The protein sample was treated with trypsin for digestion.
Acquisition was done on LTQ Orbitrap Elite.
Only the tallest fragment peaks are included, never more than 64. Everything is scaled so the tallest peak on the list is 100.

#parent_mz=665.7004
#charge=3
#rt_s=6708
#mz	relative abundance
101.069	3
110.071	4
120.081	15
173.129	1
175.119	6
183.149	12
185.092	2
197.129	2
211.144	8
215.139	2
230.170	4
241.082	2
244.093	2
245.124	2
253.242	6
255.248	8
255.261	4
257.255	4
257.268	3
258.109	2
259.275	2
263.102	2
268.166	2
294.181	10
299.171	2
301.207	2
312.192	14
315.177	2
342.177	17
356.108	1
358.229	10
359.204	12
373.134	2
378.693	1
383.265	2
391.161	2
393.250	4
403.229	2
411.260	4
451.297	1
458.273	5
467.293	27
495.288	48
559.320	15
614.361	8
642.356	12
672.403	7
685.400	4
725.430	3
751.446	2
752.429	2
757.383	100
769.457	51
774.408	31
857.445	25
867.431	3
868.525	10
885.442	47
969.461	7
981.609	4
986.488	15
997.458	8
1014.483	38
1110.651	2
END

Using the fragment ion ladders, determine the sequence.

The neutral mass calculated from the precursor m/z 665.7004 and charge 3+ is 1994.079 Da.

y series, reading in from the C-terminus, initial value water plus a proton (19.018):
y1 175.119: +156.101 = R
y3 359.204: +184.085 = tentatively P + S, order unknown
y4 458.273: +99.069 = V
y5 559.320: +101.047 = T
y6 672.403: +113.083 = L/I
y7 769.457: +97.054 = P
y8 868.525: +99.068 = V
y9 981.609: +113.084 = L/I
y10 1110.651: +129.042 = E
Remaining mass between the last y ion and MH+: 884.44 = residues left unassigned

b series (read from the N-terminus; start 1.007, a proton):
b1 301.207: +300.200 = A with the terminal +229.16
b2 358.229: +57.022 = G
b3 495.288: +137.059 = H
b4 642.356: +147.068 = F
b5 757.383: +115.027 = D
b6 885.442: +128.059 = Q
b7 1014.483: +129.041 = E

Reading, N- to C-terminus: [TMT6plex]-AGHFDQELVPLTV[gap 184.085]R (unresolved stretches are given as masses). L = Leu or Ile.

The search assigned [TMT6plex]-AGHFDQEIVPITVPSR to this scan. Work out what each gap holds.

184.085 = PS (calculated 184.085)
The whole peptide comes to 1994.079 Da, against 1994.079 measured.

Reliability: 99%
Marked peaks:
101.069 immonium Q
110.071 immonium H
120.081 immonium F
175.119 y1
183.149 int. PI-CO
185.092 int. PS
197.129 int. VP
211.144 int. PI
215.139 int. IT
230.170 tag ion
244.093 int. DQ
245.124 y2-NH3
258.109 int. QE
263.102 int. FD
294.181 int. PIT-H2O
301.207 b1
312.192 int. PIT
342.177 y3-NH3
358.229 b2
359.204 y3
373.134 int. DQE
391.161 int. FDQ
411.260 int. VPIT
458.273 y4
467.293 a3
495.288 b3
559.320 y5
614.361 a4
642.356 b4
672.403 y6
751.446 y7-H2O
752.429 y7-NH3
757.383 b5
769.457 y7
857.445 a6
867.431 b6-H2O
868.525 y8
885.442 b6
981.609 y9
986.488 a7
997.458 b7-NH3
1014.483 b7
1110.651 y10